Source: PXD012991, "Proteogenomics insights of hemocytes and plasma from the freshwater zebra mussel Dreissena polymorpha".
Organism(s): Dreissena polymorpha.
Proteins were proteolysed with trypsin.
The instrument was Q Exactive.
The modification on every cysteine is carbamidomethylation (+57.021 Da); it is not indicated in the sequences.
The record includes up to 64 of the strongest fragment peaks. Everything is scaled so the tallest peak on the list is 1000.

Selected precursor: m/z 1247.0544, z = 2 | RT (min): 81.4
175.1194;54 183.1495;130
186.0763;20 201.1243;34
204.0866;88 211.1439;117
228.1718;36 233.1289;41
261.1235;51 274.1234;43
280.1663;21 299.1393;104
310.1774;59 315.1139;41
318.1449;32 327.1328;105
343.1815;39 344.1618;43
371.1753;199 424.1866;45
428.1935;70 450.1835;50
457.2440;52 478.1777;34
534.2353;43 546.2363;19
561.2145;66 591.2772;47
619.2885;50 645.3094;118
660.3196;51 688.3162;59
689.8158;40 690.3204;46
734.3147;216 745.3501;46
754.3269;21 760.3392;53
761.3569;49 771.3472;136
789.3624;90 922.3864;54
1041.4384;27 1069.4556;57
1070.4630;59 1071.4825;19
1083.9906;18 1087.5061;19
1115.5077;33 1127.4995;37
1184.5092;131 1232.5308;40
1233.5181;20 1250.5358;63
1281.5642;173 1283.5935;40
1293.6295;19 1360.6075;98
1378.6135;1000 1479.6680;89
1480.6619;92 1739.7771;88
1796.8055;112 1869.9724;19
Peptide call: YYPLCGPYTPPGGFYDGMFYK (prob. 0.99)
Modifications: only the fixed ones; Matched intensity: 68%; Bonds covered: 14 of 20; From protein: Fibrinogen C-terminal domain-containing protein (DPMN_129865, A0A9D4H1Y3); Location: 228-248; Protein's organism: Dreissena polymorpha; Measured neutral mass: 2492.094 Da; Residues whose order the peaks leave open: L4-C5, P7-Y8, F14-Y15, G17-M18, Y20-K21
What each peak is:
183.1495 PL-CO internal
211.1439 PL internal
233.1289 YP-CO internal
261.1235 YP internal
274.1234 LC internal
299.1393 a2
310.1774 y2
315.1139 CGP internal
318.1449 GPY internal
327.1328 b2
371.1753 PLC internal
424.1866 b3
457.2440 y3
478.1777 CGPY internal
619.2885 PPGGFY internal
645.3094 y5
688.3162 PLCGPY internal
689.8158 y12++
690.3204 y12++ M+1
754.3269 b6
760.3392 y6
1070.4630 y8
1083.9906 y19++
1115.5077 b9
1127.4995 y9
1184.5092 y10
1281.5642 y11
1360.6075 y12-H2O
1378.6135 y12
1479.6680 y13
1480.6619 y13 M+1
1739.7771 y15
1796.8055 y16